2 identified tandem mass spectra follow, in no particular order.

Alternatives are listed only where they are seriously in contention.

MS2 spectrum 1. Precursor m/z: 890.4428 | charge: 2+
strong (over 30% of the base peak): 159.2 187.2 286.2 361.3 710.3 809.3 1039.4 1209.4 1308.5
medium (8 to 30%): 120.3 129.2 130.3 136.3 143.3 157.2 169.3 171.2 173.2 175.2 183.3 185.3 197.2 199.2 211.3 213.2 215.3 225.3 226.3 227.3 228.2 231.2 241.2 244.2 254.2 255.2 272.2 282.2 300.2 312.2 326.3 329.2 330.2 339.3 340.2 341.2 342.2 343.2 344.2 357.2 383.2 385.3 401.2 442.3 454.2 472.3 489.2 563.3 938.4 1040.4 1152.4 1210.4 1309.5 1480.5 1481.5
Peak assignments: 361.3 (y3 +RAD); 563.3 (y5 +SD); 710.3 (y6 +F); 809.3 (y7 +V); 938.4 (y8 +E); 1039.4 (y9 +T); 1152.4 (y10 +I); 1209.4 (y11 +G); 1308.5 (y12 +V); 1480.5 (y14 +GD); 187.2 (b2 +SV); 300.2 (b3 +L); 357.2 (b4 +G); 472.3 (b5 +D); 169.3 (b2-H2O); 282.2 (b3-H2O); 339.3 (b4-H2O); 454.2 (b5-H2O); 159.2 (a2); 272.2 (a3); 329.2 (a4); 1040.4 (y9 isotope); 1210.4 (y11 isotope); 1309.5 (y12 isotope); 1481.5 (y14 isotope)
Possible peptides:
1. SVLGDVGITEVFSDRAD - very high, 99%
Mods: none
Precursor mass error: +1.3 ppm
Source protein: Alpha-1-antiproteinase (SERPINA1, P34955)
Termini: one end was not made by the enzyme

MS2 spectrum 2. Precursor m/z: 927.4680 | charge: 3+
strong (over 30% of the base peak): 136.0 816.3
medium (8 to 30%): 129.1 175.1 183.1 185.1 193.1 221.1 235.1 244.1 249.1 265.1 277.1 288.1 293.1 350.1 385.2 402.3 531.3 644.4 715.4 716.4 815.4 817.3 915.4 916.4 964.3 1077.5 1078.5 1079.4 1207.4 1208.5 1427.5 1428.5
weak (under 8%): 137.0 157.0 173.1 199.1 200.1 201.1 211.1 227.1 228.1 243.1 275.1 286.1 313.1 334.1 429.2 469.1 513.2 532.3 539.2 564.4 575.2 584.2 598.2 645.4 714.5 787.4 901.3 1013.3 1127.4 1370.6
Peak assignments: 175.1 (y1 +R); 288.1 (y2 +L); 402.3 (y3 +N); 531.3 (y4 +Q(deam)); 644.4 (y5 +L); 715.4 (y6 +A); 816.3 (y7 +T); 915.4 (y8 +V); 1078.5 (y9 +Y); 1207.4 (y10 +E); 1370.6 (y11 +Y); 1427.5 (y12 +G); 714.5 (y12++); 211.1 (b2 +IP); 964.3 (b8); 1077.5 (b9 +L); 539.2 (b9++); 787.4 (b13++); 157.0 (y1-H2O); 385.2 (y3-NH3); 513.2 (y4-H2O); 193.1 (b2-H2O); 183.1 (a2); 136.0 (imm. Y); 645.4 (y5 isotope); 716.4 (y6 isotope); 916.4 (y8 isotope); 1079.4 (y9 isotope); 1208.5 (y10 isotope); 1428.5 (y12 isotope)
Possible peptides:
1. IPSKM(ox)DFELYLGYEYVTALQ(deam)NLR - high, 95%
Mods: oxidation on M5 and deamidation on Q20
Precursor mass error: +1.5 ppm
Source protein: Serotransferrin (TF, Q29443)

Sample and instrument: The analysed material came from Homo sapiens. Recorded for this sample: strain: P3HR-1 ZHT/RHT (Burkitt lymphoma B cell line, type II EBV); material: cells; genotype: doxycycline-inducible HA-tagged EBV ORF; treatment: lytic induction (4-hydroxytamoxifen 400 nM and sodium butyrate 500 µM) plus doxycycline 5 µg/ml bait induction; time: 24 h lytic induction, 15 h doxycycline; medium: RPMI-1640 with 10% FBS; extract: anti-HA affinity purification, HA peptide elution. Proteins were subjected to digestion with trypsin. Instrument and fragmentation method: Orbitrap Fusion Lumos, HCD. Fragment masses are of low resolution, good to about 0.5 m/z.